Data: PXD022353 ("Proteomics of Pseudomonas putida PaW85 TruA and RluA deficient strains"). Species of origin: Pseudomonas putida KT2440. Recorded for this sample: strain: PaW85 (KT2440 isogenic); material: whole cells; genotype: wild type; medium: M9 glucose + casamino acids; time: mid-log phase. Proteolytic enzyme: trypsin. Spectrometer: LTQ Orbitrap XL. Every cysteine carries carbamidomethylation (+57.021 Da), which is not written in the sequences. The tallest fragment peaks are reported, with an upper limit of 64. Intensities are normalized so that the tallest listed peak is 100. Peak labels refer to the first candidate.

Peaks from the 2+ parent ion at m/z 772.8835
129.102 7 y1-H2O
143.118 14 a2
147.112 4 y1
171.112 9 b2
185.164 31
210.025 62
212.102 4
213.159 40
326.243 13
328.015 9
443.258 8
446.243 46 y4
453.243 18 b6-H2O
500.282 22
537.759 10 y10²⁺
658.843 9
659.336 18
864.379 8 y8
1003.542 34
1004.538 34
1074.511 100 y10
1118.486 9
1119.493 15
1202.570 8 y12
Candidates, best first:
1. GIATGAPLSTDDPAMK (prob. 0.90)
Molecular formula: C65H109N17O24S
Calculated monoisotopic mass: 1543.7552 Da
Mass error: -1.8 ppm
Matched intensity: 42%
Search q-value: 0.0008
From protein: TonB-dependent receptor (PP_4171, Q88FC7)
Species: Pseudomonas putida
Precursor neutral mass: 1543.752 Da
Order not shown by the fragments: G1-I2, A3-T4, G5-A6, P7-L8, S9-D12, P13-M15